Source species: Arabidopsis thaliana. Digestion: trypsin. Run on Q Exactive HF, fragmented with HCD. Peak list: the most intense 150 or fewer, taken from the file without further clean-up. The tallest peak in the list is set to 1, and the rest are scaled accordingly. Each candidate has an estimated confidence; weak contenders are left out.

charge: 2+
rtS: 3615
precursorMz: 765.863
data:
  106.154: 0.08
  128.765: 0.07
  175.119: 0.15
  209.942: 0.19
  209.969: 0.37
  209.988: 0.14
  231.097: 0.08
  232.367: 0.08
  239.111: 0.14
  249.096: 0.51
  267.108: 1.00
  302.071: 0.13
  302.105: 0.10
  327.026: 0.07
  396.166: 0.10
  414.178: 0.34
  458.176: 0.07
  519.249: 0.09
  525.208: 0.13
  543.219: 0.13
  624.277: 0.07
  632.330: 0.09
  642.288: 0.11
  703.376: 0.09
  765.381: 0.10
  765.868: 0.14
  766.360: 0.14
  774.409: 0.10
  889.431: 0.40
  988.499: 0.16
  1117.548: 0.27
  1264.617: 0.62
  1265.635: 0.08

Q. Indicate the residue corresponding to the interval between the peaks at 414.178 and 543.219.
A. Peak-to-peak difference 129.041; matches glutamate (E), residue mass 129.043.

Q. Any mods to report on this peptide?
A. No, none to report.

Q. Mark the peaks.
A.
m/z 175.12: y1
m/z 519.25: y4
m/z 632.33: y5
m/z 703.38: y6
m/z 774.41: y7
m/z 889.43: y8
m/z 988.50: y9
m/z 1117.55: y10
m/z 1264.62: y11
m/z 267.11: b2
m/z 414.18: b3
m/z 543.22: b4
m/z 642.29: b5
m/z 249.10: b2-H2O
m/z 396.17: b3-H2O
m/z 525.21: b4-H2O
m/z 624.28: b5-H2O
m/z 239.11: a2

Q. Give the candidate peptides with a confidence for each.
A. EHFEVDAALTNER
Estimated confidence: 99%
Alternatives: none found

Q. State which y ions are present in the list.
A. y1, y4, y5, y6, y7, y8, y9, y10 and y11.

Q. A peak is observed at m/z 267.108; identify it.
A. The ion observed at m/z 267.108 is b2. It represents the first 2 residues (EH), charge 1+.